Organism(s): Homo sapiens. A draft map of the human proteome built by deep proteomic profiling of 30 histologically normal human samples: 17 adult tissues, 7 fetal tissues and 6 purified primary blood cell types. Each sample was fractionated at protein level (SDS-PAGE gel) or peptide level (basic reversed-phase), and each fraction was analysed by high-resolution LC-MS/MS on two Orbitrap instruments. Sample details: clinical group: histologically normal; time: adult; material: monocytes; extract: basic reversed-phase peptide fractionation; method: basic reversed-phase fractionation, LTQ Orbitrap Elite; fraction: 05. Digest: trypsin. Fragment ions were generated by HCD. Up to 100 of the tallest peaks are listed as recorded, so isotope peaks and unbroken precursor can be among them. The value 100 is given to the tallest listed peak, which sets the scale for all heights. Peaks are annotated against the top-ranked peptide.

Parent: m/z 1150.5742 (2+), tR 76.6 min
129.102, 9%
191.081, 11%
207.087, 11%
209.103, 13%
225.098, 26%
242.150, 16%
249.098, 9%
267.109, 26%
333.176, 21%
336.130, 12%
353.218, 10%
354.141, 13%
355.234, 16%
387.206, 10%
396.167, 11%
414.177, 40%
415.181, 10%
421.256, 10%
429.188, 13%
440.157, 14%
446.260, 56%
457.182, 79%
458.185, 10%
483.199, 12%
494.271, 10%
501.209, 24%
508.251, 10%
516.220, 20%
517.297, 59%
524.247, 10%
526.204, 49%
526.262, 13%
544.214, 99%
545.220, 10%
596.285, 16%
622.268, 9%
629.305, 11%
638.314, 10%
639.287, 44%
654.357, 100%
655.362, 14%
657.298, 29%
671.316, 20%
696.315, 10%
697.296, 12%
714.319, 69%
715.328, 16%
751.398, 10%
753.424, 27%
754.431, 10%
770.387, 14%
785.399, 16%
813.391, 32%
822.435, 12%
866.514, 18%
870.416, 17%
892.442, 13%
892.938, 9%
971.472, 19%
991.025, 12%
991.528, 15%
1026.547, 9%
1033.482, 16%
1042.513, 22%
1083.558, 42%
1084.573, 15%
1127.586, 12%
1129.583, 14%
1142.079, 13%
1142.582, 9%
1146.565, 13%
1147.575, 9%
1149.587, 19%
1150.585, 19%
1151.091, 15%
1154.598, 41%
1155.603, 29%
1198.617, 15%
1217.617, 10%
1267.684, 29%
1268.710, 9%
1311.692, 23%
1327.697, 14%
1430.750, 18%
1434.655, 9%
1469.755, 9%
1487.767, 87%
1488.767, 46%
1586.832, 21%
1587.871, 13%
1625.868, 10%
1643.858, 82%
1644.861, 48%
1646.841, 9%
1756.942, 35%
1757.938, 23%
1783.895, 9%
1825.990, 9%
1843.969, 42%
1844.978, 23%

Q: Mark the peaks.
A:
333.18,y(3)
446.26,y(4)
517.30,y(5)
654.36,y(6)
753.42,y(7)
866.51,y(8)
1026.55,y(9)
1083.56,y(10)
1154.60,y(11)
1267.68,y(12)
1430.75,y(13)
1487.77,y(14)
1586.83,y(15)
1643.86,y(16)
822.44,y(16)^2
1756.94,y(17)
1843.97,y(18)
991.03,y(19)^2
191.08,b(1)
457.18,b(3)
544.21,b(4)
657.30,b(5)
714.32,b(6)
813.39,b(7)
870.42,b(8)
1033.48,b(9)
1146.57,b(10)
1434.66,b(13)
892.44,b(16)^2
129.10,y(1)-H2O
1469.76,y(14)-H2O
785.40,y(15)-NH3^2
1625.87,y(16)-H2O
1825.99,y(18)-H2O
526.20,b(4)-H2O
639.29,b(5)-H2O
696.32,b(6)-H2O
429.19,a(3)
516.22,a(4)
629.31,a(5)
1142.08,precursor-NH3^2
1150.59,precursor^2
207.09,int. HS-H2O
209.10,int. HA
225.10,int. HS
242.15,int. LAG
249.10,int. EH-H2O
267.11,int. EH
336.13,int. EHS-H2O
354.14,int. EHS
421.26,int. LVHA
458.19,b(3)+i
545.22,b(4)+i
655.36,y(6)+i
715.33,b(6)+i
754.43,y(7)+i
892.94,b(16)^2+i
991.53,y(19)^2+i
1142.58,precursor-NH3^2+i
1147.58,b(10)+i
1151.09,precursor^2+i
1155.60,y(11)+i
1488.77,y(14)+i
1644.86,y(16)+i
1757.94,y(17)+i
1844.98,y(18)+i

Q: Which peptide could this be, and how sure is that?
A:
- [Carbamyl]-FEHSLGVGYLAGC[Carbamidomethyl]LVHALGEK | secure

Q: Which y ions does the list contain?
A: y3, y4, y5, y6, y7, y8, y9, y10, y11, y12, y13, y14, y15, y16, y17, y18 and y19.

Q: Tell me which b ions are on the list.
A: b1, b3, b4, b5, b6, b7, b8, b9, b10, b13 and b16.

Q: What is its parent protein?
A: Deoxynucleoside triphosphate triphosphohydrolase SAMHD1 (SAMHD1, Q9Y3Z3), residues 165 to 185.